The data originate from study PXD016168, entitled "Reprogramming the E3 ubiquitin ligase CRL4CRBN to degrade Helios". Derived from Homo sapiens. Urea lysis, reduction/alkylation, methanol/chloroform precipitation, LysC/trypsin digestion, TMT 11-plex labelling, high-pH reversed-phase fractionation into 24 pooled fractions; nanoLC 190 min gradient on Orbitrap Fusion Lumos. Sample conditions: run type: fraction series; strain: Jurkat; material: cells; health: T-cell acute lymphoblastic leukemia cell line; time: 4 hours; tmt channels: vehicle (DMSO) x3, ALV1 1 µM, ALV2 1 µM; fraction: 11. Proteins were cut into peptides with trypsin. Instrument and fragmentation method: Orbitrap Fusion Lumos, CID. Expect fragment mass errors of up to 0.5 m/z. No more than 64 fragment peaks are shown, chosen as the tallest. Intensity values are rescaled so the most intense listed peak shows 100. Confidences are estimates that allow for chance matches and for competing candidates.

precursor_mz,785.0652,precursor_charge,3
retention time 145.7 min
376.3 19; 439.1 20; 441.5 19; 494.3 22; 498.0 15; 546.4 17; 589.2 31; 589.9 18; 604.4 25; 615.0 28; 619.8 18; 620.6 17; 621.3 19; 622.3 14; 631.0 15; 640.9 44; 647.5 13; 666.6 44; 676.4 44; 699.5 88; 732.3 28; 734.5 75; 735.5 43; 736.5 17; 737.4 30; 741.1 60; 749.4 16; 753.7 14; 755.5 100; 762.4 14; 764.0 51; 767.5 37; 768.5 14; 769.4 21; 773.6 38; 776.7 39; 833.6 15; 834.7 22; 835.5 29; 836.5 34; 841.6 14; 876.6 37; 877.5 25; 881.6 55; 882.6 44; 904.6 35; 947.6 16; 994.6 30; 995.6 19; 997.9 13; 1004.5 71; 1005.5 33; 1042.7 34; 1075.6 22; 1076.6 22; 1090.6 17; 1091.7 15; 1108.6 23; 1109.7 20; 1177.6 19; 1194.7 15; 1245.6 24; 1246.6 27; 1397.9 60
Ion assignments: 604.4 is y4, 732.3 is y6 +GA, 876.6 is y8 +SG, 947.6 is y9 +A, 1004.5 is y10 +G, 1075.6 is y11 +A, 589.2 is y12(2+) +T, 1245.6 is y13 +S[-18.0106], 621.3 is b3 +[+229.1629]-YVE, 734.5 is b4 +L, 881.6 is b5 +F, 994.6 is b6 +L, 498.0 is b6(2+), 1108.6 is b7 +N, 1177.6 is b8 +S[-18.0106], 666.6 is b10-H2O(2+), 441.5 is b5(2+) or y3, 735.5 is b4 M+1, 877.5 is y8 M+1, 995.6 is b6 M+1, 1005.5 is y10 M+1, 1109.7 is b7 M+1
Best match: [+229.1629]-YVELFLNS[-18.0106]TAGASGGAYEHR
Conf.: 0.60
Other possibilities: [+229.1629]-YVELFLNST[-18.0106]AGASGGAYEHR (confidence 0.30)
Observed mass: 2352.174 Da